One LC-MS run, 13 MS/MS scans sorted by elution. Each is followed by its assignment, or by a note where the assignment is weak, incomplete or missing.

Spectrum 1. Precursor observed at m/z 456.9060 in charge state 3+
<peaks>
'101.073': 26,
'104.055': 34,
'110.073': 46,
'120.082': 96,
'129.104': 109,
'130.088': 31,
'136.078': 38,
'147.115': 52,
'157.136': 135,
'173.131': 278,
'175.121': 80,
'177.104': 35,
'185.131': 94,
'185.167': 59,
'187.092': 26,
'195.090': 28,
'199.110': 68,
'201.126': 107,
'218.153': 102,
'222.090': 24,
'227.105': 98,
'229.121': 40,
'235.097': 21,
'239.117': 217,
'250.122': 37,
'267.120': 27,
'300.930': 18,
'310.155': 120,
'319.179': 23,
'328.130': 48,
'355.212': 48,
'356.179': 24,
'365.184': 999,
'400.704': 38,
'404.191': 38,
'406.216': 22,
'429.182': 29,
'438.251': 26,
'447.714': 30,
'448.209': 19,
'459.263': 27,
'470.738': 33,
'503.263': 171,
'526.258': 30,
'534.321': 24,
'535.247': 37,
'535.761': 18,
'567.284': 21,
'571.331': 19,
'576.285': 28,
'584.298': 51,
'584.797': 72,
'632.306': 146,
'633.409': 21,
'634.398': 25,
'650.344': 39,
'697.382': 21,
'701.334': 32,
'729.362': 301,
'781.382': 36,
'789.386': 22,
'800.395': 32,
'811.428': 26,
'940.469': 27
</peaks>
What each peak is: y1 +R = 175.12, y3 +SG = 319.18, y5 +QH = 584.30, y6 +I = 697.38, y7 +N = 811.43, y7^2+ = 406.22, y8 +E = 940.47, y8^2+ = 470.74, y10^2+ +VE = 584.80, b2 +TV = 201.13, y9-H2O^2+ = 526.26, y10-NH3^2+ = 576.29, a2 = 173.13, imm(Q) = 101.07, imm(H) = 110.07
Top candidate: TVVEENIQHSGR, strong, 95%

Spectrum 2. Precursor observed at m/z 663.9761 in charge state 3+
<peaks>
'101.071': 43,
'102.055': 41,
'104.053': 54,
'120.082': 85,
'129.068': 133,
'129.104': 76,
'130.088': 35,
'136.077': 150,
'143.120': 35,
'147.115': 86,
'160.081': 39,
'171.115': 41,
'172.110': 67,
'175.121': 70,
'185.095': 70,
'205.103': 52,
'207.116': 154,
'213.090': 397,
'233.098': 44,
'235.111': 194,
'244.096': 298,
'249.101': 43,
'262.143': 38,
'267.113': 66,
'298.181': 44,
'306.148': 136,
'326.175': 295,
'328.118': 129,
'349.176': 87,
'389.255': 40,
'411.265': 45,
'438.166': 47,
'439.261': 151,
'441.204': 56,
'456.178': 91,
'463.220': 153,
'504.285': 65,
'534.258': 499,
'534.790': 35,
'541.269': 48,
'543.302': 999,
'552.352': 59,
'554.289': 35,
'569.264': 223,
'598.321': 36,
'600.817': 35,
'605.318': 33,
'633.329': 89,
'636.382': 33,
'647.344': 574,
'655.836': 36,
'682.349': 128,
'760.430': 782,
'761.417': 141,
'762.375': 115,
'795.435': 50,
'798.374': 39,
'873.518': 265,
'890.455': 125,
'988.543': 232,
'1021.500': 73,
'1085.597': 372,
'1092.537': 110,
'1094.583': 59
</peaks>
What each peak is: y1 +R = 175.12, y3 +TI = 389.26, y4 +D = 504.29, y5 +E = 633.33, y6 +E = 762.38, b2 +EH = 267.11, b6 = 798.37, b2-H2O = 249.10, a1 = 102.06, imm(Q) = 101.07, imm(F) = 120.08
Top candidate: EHPTWFENGQEEDTIR via the M+2 peak, strong, 85%; alternatively EHPTWFEN(deam)GQEEDTIR via the M+1 peak, very weak, 5%
The extra dalton could be deamidation or an isotope peak.

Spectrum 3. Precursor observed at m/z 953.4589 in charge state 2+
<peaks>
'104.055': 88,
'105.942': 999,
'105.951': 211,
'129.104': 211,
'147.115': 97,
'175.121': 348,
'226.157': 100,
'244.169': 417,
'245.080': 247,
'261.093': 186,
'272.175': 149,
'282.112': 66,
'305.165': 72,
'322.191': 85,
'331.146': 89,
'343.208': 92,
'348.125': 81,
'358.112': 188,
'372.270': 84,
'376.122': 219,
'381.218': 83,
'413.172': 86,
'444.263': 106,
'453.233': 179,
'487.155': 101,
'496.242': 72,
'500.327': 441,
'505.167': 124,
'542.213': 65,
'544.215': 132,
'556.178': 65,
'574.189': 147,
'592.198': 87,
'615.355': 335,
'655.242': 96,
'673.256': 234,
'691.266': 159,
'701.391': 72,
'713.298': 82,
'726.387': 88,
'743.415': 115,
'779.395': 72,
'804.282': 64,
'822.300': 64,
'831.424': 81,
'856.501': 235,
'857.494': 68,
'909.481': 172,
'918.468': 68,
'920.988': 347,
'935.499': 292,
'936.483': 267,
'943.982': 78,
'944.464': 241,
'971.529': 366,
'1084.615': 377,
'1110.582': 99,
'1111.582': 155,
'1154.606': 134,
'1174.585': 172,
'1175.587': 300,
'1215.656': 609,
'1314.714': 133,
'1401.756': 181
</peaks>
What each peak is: y1 +K = 147.12, y2 +P = 244.17, y3 +K = 372.27, y5 +GA = 500.33, y6 +N(deam) = 615.36, y7 +Q = 743.42, y8 +I = 856.50, y9 +D = 971.53, y10 +L = 1084.62, y11 +M = 1215.66, y12 +V = 1314.71, y13 +S = 1401.76, y13^2+ = 701.39, y15^2+ +ME = 831.42, b2 +ED = 245.08, b3 +M = 376.12, b4 +E = 505.17, b5 +S = 592.20, b6 +V = 691.27, y1-H2O = 129.10, y2-H2O = 226.16, y7-NH3 = 726.39, b3-H2O = 358.11, b4-H2O = 487.16, b5-H2O = 574.19, b6-H2O = 673.26, a3 = 348.13, parent-H2O^2+ = 944.46, internal-ME = 261.09, imm(M) = 104.06
Top candidate: EDMESVMLDIQN(deam)GAKPK, very strong, 99%

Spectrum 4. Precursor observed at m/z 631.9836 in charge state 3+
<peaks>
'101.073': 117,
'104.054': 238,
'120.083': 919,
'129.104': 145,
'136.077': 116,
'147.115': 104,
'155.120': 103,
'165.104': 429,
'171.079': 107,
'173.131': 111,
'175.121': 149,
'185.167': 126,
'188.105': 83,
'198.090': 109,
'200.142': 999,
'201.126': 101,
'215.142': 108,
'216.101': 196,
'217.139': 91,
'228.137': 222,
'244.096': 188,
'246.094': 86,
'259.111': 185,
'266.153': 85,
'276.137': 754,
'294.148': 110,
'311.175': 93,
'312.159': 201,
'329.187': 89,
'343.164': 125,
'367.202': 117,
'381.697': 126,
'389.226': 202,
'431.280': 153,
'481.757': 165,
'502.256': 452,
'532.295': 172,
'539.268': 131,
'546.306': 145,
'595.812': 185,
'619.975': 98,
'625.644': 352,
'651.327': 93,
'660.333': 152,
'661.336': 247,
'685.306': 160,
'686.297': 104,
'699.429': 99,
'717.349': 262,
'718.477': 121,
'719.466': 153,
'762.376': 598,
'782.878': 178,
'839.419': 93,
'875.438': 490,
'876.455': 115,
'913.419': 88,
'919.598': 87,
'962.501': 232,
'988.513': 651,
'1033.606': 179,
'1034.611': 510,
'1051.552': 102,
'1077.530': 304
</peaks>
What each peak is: y1 +R = 175.12, y3 +KQ = 431.28, y4 +D = 546.31, y5 +D = 661.34, y6 +T = 762.38, y6^2+ = 381.70, y8 +SL = 962.50, y8^2+ = 481.76, y9 +D = 1077.53, y9^2+ = 539.27, y10^2+ +L = 595.81, y11^2+ +E = 660.33, y12^2+ +N = 717.35, y13^2+ +M = 782.88, y14^2+ +L = 839.42, b2 +QS = 216.10, b3 +L = 329.19, y11-H2O^2+ = 651.33, b2-H2O = 198.09, b3-H2O = 311.18, b3-NH3 = 312.16, b6-H2O = 685.31, b8-H2O = 913.42, a1 = 101.07, a2 = 188.11, parent-H2O^3+ = 625.64, imm(M) = 104.05
Top candidate: QSLMNELDSLTDDKQR via the M+1 peak, very strong, 99%

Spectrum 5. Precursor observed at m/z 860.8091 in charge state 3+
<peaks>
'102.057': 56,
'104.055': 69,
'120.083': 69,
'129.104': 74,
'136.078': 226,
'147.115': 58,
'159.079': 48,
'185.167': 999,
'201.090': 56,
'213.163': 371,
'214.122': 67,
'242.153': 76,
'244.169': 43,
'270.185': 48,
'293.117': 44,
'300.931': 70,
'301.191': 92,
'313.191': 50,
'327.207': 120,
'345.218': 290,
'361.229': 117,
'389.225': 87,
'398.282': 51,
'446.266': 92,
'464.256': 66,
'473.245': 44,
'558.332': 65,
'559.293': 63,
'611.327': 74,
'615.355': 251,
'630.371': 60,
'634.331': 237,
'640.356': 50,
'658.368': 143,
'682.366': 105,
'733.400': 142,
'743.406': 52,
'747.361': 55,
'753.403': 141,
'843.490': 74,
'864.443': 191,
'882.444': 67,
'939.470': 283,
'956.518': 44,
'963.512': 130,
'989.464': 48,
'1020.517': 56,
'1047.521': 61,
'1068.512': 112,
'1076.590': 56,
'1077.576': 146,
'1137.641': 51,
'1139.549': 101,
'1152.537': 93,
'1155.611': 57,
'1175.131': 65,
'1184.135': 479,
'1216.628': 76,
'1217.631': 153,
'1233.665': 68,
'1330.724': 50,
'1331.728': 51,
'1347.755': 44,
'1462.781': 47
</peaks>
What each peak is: y1 +K = 147.12, y3 +PT = 345.22, y4 +T = 446.27, y6 +GM = 634.33, y7 +V = 733.40, y8 +M = 864.44, y9 +V = 963.51, y10 +L = 1076.59, y13 +LGT = 1347.76, y14 +D = 1462.78, y18^2+ = 956.52, y20^2+ +NQ = 1077.58, y22^2+ +GV = 1155.61, y23^2+ +G = 1184.14, y24^2+ +V = 1233.67, b2 +IV = 213.16, b3 +G = 270.19, b4 +G = 327.21, y1-H2O = 129.10, y5-H2O = 559.29, y12-NH3 = 1217.63, y13-NH3 = 1330.72, y23-H2O^2+ = 1175.13, b15-H2O^2+ = 743.41, a2 = 185.17, internal-GT = 159.08, internal-VN = 214.12, internal-QL = 242.15, internal-LQA = 313.19, imm(M) = 104.06, y13-NH3 isotope = 1331.73
Top candidate: IVGGVNQLQAHDLGTLVMVGMTPTK via the M+1 peak, very strong, 99%

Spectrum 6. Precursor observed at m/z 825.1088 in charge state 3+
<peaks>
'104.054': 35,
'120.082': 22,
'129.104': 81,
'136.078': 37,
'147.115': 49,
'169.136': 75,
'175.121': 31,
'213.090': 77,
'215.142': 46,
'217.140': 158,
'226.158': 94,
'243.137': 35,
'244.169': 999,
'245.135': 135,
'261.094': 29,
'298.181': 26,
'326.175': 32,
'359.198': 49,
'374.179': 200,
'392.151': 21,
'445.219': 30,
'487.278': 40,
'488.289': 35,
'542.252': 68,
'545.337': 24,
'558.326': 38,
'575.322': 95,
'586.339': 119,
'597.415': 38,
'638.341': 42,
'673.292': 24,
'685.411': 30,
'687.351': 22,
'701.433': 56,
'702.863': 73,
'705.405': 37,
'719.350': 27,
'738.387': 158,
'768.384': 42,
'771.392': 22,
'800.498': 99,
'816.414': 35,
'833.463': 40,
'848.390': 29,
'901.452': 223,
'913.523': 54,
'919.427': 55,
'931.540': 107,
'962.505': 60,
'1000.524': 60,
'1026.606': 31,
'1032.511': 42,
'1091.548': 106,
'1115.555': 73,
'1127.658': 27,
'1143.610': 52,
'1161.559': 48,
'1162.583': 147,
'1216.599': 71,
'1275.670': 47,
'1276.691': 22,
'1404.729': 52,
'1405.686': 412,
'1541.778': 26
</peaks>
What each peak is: y1 +R = 175.12, y4 +ELA = 488.29, y5 +S = 575.32, y6 +Y = 738.39, y7 +Y = 901.45, y8 +V = 1000.52, y9 +D = 1115.56, y10 +T = 1216.60, y13 +PDI = 1541.78, y13^2+ = 771.39, b5 = 545.34, b7 +GV = 701.43, b8 +V = 800.50, b9 +M = 931.54, b9-H2O = 913.52, internal-PDI = 326.18, internal-PDITD = 542.25, imm(M) = 104.05, imm(Y) = 136.08
Top candidate: KTTTIGVVMPDITDVYYSELAR via the M+1 peak, very strong, 99%

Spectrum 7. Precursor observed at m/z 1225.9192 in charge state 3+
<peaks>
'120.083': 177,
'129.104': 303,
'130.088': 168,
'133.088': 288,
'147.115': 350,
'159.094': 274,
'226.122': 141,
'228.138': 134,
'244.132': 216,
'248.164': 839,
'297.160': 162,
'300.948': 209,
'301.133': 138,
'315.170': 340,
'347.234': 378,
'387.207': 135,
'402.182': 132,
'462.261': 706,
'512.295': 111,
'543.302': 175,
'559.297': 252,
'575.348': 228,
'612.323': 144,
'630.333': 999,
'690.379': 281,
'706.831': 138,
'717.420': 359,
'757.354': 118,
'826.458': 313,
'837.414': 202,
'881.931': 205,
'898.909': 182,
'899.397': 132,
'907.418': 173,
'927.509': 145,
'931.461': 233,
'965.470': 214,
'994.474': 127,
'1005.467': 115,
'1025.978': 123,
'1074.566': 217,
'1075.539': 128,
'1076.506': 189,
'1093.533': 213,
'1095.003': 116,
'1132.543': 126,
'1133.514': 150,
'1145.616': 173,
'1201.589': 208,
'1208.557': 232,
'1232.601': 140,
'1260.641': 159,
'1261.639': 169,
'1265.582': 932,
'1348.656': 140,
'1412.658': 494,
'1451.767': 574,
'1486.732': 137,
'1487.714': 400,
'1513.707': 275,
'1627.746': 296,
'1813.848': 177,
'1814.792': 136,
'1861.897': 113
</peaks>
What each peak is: y1 +K = 147.12, y2 +T = 248.16, y3 +V = 347.23, y4 +D = 462.26, y5 +L = 575.35, y6 +D = 690.38, y7 +M(ox) = 837.41, y8 +Q = 965.47, y9 +Q = 1093.53, y10 +D = 1208.56, y11 +G = 1265.58, y12 +F = 1412.66, y12^2+ = 706.83, y13 +T = 1513.71, y13^2+ = 757.35, y14 +N = 1627.75, y15 +W = 1813.85, y15^2+ = 907.42, b2 +DK = 244.13, b3 +A = 315.17, b5 +PF = 559.30, b6 +A = 630.33, b8 +PV = 826.46, b9 +T = 927.51, b10 +F = 1074.57, b11 +A = 1145.62, b12 +D = 1260.64, b17^2+ = 881.93, b18^2+ +V = 931.46, y1-H2O = 129.10, y1-NH3 = 130.09, y9-NH3 = 1076.51, y11-CH4SO = 1201.59, y12-CH4SO = 1348.66, y15-NH3^2+ = 898.91, b2-H2O = 226.12, b3-H2O = 297.16, b6-H2O = 612.32, internal-QV = 228.14, internal-WN = 301.13, internal-APFA = 387.21, internal-WNT = 402.18, internal-PFAPV = 512.30, imm(F) = 120.08, imm(W) = 159.09, b12 isotope = 1261.64
Top candidate: DKAPFAPVTFADGTTDQVWNTFGDQQM(ox)DLDVTK via the M+1 peak, very strong, 98%

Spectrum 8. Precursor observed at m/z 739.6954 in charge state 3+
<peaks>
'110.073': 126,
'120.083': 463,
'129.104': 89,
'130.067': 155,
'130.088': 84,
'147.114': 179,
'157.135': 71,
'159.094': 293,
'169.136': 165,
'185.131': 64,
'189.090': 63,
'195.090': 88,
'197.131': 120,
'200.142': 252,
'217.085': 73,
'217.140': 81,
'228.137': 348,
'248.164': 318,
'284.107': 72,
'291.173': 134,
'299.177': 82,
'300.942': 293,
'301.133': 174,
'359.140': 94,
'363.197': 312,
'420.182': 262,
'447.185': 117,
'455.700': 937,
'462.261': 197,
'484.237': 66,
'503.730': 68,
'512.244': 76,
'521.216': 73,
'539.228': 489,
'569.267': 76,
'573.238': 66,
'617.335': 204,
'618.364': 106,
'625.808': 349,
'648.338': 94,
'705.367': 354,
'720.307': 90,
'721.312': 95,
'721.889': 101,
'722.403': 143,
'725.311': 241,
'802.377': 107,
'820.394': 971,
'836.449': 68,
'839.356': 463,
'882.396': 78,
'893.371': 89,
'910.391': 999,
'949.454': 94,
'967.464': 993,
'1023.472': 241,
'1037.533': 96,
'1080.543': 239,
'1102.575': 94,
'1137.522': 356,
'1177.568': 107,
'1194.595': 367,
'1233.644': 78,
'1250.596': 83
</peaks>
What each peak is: y1 +K = 147.11, y2 +T = 248.16, y3 +D = 363.20, y4 +V = 462.26, y5 +W = 648.34, y6 +G = 705.37, y7 +N(deam) = 820.39, y8 +F = 967.46, y8^2+ = 484.24, y9 +L = 1080.54, y10 +N = 1194.60, b2 +HG = 195.09, b5 +QSE = 539.23, b6 +W = 725.31, b7 +N = 839.36, b7^2+ = 420.18, b8 +A = 910.39, b8^2+ = 455.70, b9 +L = 1023.47, b9^2+ = 512.24, b10 +N = 1137.52, b10^2+ = 569.27, b11 +L = 1250.60, b11^2+ = 625.81, y1-H2O = 129.10, y1-NH3 = 130.09, y7-H2O = 802.38, y8-H2O = 949.45, y10-NH3 = 1177.57, b5-H2O = 521.22, b8-NH3 = 893.37, b8-NH3^2+ = 447.19, b9-NH3^2+ = 503.73, a8 = 882.40, internal-AL-CO = 157.14, internal-AL = 185.13, internal-SE-CO = 189.09, internal-LN-CO = 200.14, internal-SE = 217.09, internal-LN = 228.14, internal-NAL = 299.18, internal-WN = 301.13, internal-N(deam)GW = 359.14, imm(H) = 110.07, imm(F) = 120.08, imm(W) = 159.09
Top candidate: HGQSEWNALNLFN(deam)GWVDTK, very strong, 99%

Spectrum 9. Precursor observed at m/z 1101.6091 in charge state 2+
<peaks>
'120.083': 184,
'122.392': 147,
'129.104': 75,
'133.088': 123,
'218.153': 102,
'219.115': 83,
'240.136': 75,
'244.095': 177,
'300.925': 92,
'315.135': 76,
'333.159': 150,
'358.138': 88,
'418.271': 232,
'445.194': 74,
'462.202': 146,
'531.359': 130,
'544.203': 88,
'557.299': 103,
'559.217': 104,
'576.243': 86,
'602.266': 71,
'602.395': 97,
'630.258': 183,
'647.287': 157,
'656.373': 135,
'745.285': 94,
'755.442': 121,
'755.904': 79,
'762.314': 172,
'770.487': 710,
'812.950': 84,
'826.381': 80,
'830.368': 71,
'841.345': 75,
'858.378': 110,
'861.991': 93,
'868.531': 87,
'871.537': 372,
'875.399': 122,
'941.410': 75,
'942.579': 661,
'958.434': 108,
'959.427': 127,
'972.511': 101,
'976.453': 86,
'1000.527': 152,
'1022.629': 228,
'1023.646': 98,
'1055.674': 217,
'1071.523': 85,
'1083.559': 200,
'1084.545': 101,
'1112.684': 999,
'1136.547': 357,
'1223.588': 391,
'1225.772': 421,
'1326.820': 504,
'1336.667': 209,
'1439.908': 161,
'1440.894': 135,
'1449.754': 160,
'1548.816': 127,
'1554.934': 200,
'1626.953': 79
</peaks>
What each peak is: y2 +AK = 218.15, y4 +SL = 418.27, y5 +L = 531.36, y6 +A = 602.40, y8 +PA = 770.49, y9 +T = 871.54, y10 +A = 942.58, y11 +I = 1055.67, y12 +G = 1112.68, y13 +L = 1225.77, y14 +T = 1326.82, y15 +L = 1439.91, y16 +D = 1554.93, b2 +FA = 219.12, b3 +N = 333.16, b4 +E = 462.20, b5 +N = 576.24, b6 +A = 647.29, b7 +D = 762.31, b8 +L = 875.40, b9 +T = 976.45, y1-H2O = 129.10, y18-NH3^2+ = 861.99, b5-NH3 = 559.22, b6-NH3 = 630.26, b7-NH3 = 745.29, b8-NH3 = 858.38, b9-H2O = 958.43, b9-NH3 = 959.43, b10-H2O = 1071.52, internal-PAA = 240.14, internal-NE = 244.10, internal-ANE = 315.14, internal-NEN = 358.14, imm(F) = 120.08
Top candidate: FANENADLTLGIATPAALSLAK via the M+1 peak, very strong, 99%

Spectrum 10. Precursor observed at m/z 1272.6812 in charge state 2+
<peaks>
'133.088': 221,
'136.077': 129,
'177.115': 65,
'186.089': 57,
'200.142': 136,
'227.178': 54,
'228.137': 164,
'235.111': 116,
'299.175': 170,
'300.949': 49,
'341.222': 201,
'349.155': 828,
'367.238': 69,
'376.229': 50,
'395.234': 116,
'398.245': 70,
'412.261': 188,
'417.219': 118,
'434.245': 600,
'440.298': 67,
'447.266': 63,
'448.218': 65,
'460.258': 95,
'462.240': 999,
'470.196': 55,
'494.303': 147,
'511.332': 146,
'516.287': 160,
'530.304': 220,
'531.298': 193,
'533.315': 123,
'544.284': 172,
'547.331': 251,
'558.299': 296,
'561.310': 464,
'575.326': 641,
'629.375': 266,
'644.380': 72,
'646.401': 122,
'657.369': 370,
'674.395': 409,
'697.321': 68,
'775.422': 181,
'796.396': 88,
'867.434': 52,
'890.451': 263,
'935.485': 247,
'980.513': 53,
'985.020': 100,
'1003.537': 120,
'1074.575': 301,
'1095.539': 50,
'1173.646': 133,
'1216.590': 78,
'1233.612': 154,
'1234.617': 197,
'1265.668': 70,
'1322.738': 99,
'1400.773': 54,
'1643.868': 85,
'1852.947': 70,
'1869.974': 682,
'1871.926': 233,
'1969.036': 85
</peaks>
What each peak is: y4 = 460.26, y5 +A = 531.30, y6 +L = 644.38, y7 +M = 775.42, y8 +D = 890.45, y9 +I = 1003.54, y10 +A = 1074.58, y11 +V = 1173.65, y13 +NL = 1400.77, y16 +GGE = 1643.87, y18 +PE = 1869.97, y18^2+ = 935.49, y19 +V = 1969.04, y19^2+ = 985.02, b2 +YA = 235.11, b3 +N = 349.16, b4 +I = 462.24, b5 +I = 575.33, b6 +V = 674.40, y2-H2O = 200.14, y18-NH3 = 1852.95, b5-NH3 = 558.30, b6-NH3 = 657.37, a4 = 434.25, a5 = 547.33, a6 = 646.40, internal-AN = 186.09, internal-II = 227.18, internal-NI = 228.14, internal-ANI = 299.18, internal-NII = 341.22, internal-NLVA = 398.25, internal-ANII = 412.26, internal-PEGGE = 470.20, imm(Y) = 136.08
Top candidate: YANIIVPEGGENLVAIDMLANQAK via the M+1 peak, very strong, 99%

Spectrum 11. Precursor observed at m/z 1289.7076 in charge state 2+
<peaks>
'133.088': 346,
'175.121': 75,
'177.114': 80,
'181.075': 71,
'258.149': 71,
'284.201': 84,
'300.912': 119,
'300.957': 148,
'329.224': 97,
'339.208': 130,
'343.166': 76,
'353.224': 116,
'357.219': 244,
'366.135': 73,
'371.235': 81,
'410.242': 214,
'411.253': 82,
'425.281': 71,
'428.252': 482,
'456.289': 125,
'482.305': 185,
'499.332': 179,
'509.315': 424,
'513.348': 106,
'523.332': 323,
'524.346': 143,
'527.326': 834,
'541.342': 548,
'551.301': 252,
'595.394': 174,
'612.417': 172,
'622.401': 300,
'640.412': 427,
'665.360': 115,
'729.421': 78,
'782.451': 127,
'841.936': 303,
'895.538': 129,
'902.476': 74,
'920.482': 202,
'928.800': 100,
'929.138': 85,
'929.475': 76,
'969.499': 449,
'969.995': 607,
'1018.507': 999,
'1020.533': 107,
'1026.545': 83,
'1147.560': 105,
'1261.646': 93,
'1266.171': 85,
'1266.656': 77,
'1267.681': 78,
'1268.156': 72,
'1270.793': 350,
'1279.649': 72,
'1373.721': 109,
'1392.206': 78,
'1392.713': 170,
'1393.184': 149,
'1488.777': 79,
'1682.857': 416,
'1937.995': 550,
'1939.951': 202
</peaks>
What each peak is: y1 +R = 175.12, y5 = 551.30, y10 = 1018.51, y11 +E = 1147.56, y13 +LL = 1373.72, y16 +PPD = 1682.86, y16^2+ = 841.94, y19 +PGT = 1938.00, y19^2+ = 969.50, b4 = 357.22, b5 +V = 456.29, b6 +A = 527.33, b7 +I = 640.41, b10 +PGT = 895.54, b4-H2O = 339.21, b6-H2O = 509.32, b7-H2O = 622.40, a4 = 329.22, a6 = 499.33, a7 = 612.42, internal-GSL = 258.15, internal-LVA = 284.20, internal-SLVA = 371.24, internal-PPDLLE = 665.36, y19^2+ isotope = 970.00
Top candidate: VGSLVAIPGTPPDLLEPPTGDAFASR via the M+1 peak, strong, 90%

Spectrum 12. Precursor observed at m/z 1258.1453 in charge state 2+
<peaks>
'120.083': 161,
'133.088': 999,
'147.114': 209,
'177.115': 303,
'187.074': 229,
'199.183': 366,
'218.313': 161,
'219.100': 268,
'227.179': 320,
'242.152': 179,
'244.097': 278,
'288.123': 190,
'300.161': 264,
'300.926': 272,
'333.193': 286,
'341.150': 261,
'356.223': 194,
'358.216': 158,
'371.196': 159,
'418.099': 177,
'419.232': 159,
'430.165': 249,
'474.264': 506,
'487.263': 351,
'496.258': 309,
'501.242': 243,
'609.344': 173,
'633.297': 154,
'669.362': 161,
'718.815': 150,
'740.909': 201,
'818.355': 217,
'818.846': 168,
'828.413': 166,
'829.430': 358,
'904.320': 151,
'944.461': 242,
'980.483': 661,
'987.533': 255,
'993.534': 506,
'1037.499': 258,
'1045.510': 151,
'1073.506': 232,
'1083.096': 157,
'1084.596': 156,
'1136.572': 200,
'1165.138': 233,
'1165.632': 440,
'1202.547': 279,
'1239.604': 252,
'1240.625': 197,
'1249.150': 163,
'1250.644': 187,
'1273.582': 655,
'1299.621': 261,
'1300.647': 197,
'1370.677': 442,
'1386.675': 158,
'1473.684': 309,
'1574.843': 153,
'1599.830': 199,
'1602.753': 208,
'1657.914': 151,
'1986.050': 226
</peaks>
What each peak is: no ion series assigned
Top candidate: unidentified

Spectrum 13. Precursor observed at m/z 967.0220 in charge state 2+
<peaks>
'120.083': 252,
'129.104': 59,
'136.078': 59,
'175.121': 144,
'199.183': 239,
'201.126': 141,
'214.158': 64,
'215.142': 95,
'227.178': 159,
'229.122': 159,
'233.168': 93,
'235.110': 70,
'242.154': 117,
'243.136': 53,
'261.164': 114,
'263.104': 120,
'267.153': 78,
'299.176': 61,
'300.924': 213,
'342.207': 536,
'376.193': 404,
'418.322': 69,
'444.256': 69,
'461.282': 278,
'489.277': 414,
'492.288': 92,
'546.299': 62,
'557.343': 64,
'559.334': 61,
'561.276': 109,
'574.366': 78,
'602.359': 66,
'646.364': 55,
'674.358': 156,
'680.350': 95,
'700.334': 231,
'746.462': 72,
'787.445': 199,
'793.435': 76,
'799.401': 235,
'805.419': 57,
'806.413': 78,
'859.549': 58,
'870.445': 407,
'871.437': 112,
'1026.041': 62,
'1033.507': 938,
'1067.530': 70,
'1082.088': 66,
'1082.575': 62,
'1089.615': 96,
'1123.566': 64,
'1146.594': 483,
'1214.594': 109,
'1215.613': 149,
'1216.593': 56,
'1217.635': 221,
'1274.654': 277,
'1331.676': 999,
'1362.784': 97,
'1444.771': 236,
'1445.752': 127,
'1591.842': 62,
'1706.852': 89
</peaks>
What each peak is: y1 +R = 175.12, y4 +EIE = 546.30, y6 +N(-nh3)G = 700.33, y7 +V = 799.40, y8 +A = 870.45, y9 +Y = 1033.51, y10 +I = 1146.59, y11 +A = 1217.64, y12 +G = 1274.65, y13 +G = 1331.68, y14 +L = 1444.77, y15 +F = 1591.84, y16 +D = 1706.85, b2 +IL = 227.18, b3 +D = 342.21, b4 +F = 489.28, b5 +L = 602.36, b8 +GGA = 787.45, a2 = 199.18, a4 = 461.28, a5 = 574.37, internal-LD-CO = 201.13, internal-EI-CO = 215.14, internal-LD = 229.12, internal-FL-CO = 233.17, internal-YA = 235.11, internal-GAI = 242.15, internal-EI = 243.14, internal-FL = 261.16, internal-DF = 263.10, internal-LGGA = 299.18, internal-LDF = 376.19, imm(F) = 120.08, imm(Y) = 136.08
Top candidate: ILDFLGGAIYAVN(-nh3)GEIER, moderate, 70%

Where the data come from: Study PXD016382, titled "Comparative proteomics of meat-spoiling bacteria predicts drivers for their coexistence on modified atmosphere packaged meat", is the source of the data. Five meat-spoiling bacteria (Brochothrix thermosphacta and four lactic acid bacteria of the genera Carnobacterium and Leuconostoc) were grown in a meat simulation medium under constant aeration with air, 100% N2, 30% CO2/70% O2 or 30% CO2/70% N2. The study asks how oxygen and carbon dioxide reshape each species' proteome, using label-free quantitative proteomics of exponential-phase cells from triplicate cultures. Sample details: material: bacterial cells; medium: meat simulation medium; time: exponential growth phase. Enzyme used for proteolysis: trypsin. Fragment spectra were generated by HCD and measured on Q Exactive HF-X.